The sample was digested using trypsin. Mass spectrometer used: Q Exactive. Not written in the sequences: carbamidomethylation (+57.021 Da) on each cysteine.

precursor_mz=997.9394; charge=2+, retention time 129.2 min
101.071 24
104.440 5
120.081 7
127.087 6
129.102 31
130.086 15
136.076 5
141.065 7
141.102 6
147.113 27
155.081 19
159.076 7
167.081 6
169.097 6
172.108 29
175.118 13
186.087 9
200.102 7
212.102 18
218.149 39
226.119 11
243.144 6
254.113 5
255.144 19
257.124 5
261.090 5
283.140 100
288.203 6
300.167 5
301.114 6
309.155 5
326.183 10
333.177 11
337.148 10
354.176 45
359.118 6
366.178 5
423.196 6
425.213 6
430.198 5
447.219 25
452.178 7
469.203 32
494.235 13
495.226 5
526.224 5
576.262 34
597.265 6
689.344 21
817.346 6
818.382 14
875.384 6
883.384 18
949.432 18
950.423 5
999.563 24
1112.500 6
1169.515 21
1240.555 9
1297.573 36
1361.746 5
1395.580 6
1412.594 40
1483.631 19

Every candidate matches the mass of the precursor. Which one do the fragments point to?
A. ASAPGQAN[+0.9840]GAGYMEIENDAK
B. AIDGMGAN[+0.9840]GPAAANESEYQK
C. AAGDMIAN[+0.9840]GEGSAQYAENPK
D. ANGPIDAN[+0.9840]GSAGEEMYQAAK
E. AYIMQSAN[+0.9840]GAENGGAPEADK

A, sequence ASAPGQAN[+0.9840]GAGYMEIENDAK. The counts of b and y ions that match are 16 for A, 1 for B, 3 for C, 3 for D and 2 for E.

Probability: 0.99
Assigned peaks: y1 +K at 147.11 | y2 +A at 218.15 | y3 +D at 333.18 | y4 +N at 447.22 | y5 +E at 576.26 | y6 +I at 689.34 | y7 +E at 818.38 | y8 +M at 949.43 | y9 +Y at 1112.50 | y10 +G at 1169.52 | y11 +A at 1240.56 | y12 +G at 1297.57 | y13 +N[+0.9840] at 1412.59 | y14 +A at 1483.63 | b2 +AS at 159.08 | b11 at 883.38 | y1-H2O at 129.10 | y1-NH3 at 130.09 | y4-NH3 at 430.20 | y13-NH3 at 1395.58 | b2-H2O at 141.07 | b3-H2O at 212.10 | b4-H2O at 309.16 | b5-H2O at 366.18 | b6-H2O at 494.24 | b6-NH3 at 495.23 | internal PG-CO at 127.09 | internal AP-CO at 141.10 | internal PG at 155.08 | internal AP at 169.10 | internal QA-CO at 172.11 | internal GQ at 186.09 | internal QA at 200.10 | internal APG at 226.12 | internal GQA at 257.12 | internal ME at 261.09 | internal PGQ at 283.14 | internal NDA at 301.11 | internal APGQ at 354.18 | internal END at 359.12 | internal PGQAN[+0.9840] at 469.20 | internal PGQAN[+0.9840]G at 526.22 | Q immonium at 101.07 | Y immonium at 136.08